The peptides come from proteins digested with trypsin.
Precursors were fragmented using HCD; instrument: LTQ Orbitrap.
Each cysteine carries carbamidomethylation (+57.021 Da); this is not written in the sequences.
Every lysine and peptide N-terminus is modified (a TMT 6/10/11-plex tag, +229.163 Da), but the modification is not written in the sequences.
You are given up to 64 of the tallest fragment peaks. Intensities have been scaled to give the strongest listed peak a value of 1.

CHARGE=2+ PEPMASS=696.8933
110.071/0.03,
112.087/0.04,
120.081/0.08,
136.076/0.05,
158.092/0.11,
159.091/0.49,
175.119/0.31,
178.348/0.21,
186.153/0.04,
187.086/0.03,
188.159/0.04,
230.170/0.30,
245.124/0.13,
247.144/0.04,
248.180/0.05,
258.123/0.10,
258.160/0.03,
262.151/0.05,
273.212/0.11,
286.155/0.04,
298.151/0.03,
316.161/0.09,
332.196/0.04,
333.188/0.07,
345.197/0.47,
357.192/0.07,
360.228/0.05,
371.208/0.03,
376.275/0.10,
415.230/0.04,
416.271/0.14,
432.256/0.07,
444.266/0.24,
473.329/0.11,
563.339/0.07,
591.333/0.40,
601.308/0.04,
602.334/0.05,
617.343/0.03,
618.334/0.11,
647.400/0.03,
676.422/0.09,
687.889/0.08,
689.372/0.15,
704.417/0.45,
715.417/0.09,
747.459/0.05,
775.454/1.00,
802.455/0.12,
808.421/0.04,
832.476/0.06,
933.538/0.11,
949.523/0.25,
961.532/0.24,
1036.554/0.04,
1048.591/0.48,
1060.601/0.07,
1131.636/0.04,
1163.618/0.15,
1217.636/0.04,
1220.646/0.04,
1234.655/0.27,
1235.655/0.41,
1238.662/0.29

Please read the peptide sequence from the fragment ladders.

The 2+ precursor at m/z 696.8933 corresponds to a neutral mass of 1391.772 Da.

y series, C-terminal residue first, counted from water plus a proton (19.018):
y1 175.119: +156.101 = R
y2 262.151: +87.032 = S
y3 333.188: +71.037 = A
y4 432.256: +99.068 = V
y5 618.334: +186.078 = W
y6 689.372: +71.038 = A
y7 802.455: +113.083 = L/I
y8 949.523: +147.068 = F
y9 1048.591: +99.068 = V
From the final y ion to the whole peptide (MH+): 344.19 = D with the terminal +229.16

b series from the N-terminal end, starting value H+ (1.007):
b1 345.197: +344.190 = D with the terminal +229.16
b2 444.266: +99.069 = V
b3 591.333: +147.067 = F
b4 704.417: +113.084 = L/I
b5 775.454: +71.037 = A
b6 961.532: +186.078 = W
b7 1060.601: +99.069 = V
b8 1131.636: +71.035 = A
Step from the final b ion to the whole peptide (MH+ - H2O): 243.13 = tentatively R + S, order unknown

Matched peptide: DVFLAWVASR. Calculated mass: 1391.776 Da. The ladders do not distinguish L from I.

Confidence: near certain, 99%
Fragment matches:
- y1, 175.119
- y2, 262.151
- y3, 333.188
- y4, 432.256
- y5, 618.334
- y6, 689.372
- y7, 802.455
- y8, 949.523
- y9, 1048.591
- b1, 345.197
- b2, 444.266
- b3, 591.333
- b4, 704.417
- b5, 775.454
- b6, 961.532
- b7, 1060.601
- b8, 1131.636
- y1-NH3, 158.092
- y2-NH3, 245.124
- y3-NH3, 316.161
- y4-NH3, 415.230
- y5-NH3, 601.308
- a2, 416.271
- a3, 563.339
- a4, 676.422
- a5, 747.459
- a6, 933.538
- precursor-H2O²⁺, 687.889
- internal VF, 247.144
- internal AW, 258.123
- internal WV-CO, 258.160
- internal WV, 286.155
- internal FLA, 332.196
- internal AWV, 357.192
- internal VFL, 360.228
- internal LAW, 371.208
- immonium R-NH3, 112.087
- immonium F, 120.081
- immonium W, 159.091
- whole tag, 230.170